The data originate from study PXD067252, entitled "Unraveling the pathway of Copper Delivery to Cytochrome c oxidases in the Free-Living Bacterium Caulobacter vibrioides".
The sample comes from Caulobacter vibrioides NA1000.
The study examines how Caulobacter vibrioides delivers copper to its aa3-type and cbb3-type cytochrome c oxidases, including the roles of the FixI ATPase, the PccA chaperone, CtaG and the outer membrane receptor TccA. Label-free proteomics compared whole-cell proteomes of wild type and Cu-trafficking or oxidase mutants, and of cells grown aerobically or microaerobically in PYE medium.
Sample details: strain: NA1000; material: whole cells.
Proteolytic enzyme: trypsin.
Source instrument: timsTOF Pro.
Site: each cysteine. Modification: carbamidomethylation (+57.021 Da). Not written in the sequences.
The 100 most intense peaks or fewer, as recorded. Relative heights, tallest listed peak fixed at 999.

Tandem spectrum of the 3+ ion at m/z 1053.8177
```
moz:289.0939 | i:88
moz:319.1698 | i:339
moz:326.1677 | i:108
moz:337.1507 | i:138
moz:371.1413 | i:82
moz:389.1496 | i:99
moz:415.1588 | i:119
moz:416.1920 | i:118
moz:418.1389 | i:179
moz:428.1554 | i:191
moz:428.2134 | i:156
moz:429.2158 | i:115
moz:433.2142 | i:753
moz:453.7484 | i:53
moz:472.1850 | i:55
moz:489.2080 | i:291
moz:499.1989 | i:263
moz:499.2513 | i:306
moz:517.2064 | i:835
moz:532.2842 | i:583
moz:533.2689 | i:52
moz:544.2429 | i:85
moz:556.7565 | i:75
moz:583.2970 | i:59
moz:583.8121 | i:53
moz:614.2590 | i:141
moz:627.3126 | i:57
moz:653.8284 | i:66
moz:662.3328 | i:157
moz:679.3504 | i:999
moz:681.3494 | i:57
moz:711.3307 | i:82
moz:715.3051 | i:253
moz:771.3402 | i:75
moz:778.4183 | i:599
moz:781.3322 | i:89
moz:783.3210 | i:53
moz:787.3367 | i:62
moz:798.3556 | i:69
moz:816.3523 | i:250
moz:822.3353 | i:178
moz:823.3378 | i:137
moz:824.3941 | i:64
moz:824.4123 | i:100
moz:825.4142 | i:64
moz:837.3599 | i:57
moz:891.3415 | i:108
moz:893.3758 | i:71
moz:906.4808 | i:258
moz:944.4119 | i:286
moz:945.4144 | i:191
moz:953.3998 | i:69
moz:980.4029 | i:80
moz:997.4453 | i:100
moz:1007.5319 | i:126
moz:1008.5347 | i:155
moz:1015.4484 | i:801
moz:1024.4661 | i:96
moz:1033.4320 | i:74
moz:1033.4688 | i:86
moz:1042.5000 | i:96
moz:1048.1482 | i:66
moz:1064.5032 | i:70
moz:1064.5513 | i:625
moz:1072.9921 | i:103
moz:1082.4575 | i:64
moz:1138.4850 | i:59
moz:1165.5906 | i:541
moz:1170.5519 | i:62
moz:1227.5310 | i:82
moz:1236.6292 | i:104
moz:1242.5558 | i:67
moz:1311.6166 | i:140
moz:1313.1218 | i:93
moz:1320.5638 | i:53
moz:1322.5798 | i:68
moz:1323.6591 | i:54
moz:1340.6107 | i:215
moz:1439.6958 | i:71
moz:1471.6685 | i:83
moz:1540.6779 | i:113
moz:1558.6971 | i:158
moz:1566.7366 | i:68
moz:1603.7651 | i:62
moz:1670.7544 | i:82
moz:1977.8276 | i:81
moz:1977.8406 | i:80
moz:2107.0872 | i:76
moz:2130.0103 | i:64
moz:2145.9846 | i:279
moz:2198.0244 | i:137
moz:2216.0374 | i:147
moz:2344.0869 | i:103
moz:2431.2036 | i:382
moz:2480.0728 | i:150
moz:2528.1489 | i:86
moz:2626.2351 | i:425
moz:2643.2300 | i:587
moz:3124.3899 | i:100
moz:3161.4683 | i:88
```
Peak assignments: 289.0939 CGA internal, 319.1698 y3, 326.1677 PDI internal, 371.1413 b3-H2O, 389.1496 b3, 416.1920 y4-NH3, 428.1554 b4-H2O, 428.2134 PTTGA internal, 433.2142 y4, 453.7484 y8++, 489.2080 a5, 499.1989 b5-H2O, 499.2513 PTTGAA internal, 517.2064 b5, 532.2842 y5, 544.2429 PDIMS internal, 583.2970 y11++, 614.2590 b6, 653.8284 y13-NH3++, 662.3328 y13++, 679.3504 y6, 711.3307 y14-NH3++, 715.3051 b7, 778.4183 y7, 798.3556 b8-H2O, 816.3523 b8, 906.4808 y8, 944.4119 b10, 945.4144 b10 isotope, 997.4453 b11-H2O, 1007.5319 y9, 1008.5347 y9 isotope, 1015.4484 b11, 1024.4661 y19++, 1048.1482 parent-NH3+++, 1064.5513 y10, 1072.9921 y20++, 1165.5906 y11, 1227.5310 b13, 1236.6292 y12, 1313.1218 y26-H2O++, 1323.6591 y13, 1340.6107 b14, 1471.6685 b15, 1540.6779 b16-H2O, 1558.6971 b16, 1670.7544 y16-H2O, 2198.0244 y21-H2O, 2216.0374 y21, 2344.0869 y23, 2528.1489 y25-H2O, 2626.2351 y26-NH3, 2643.2300 y26
Rank 1: EVCGAPTTGAAPDIMSYDSATGTQVFVNSGR
Assignment confidence: high
Modified residues: only the fixed ones | Theoretical neutral mass: 3158.4285 Da | Precursor error: +0.9 ppm | Bonds covered: 23 of 30 | Source protein: Stalk cross-band protein StpC (stpC, A0A0H3CAU4) | Location: 44-74 | Order taken from the database: E1-C3, G4-A5, G9-A10, Y17-D18, S29-R31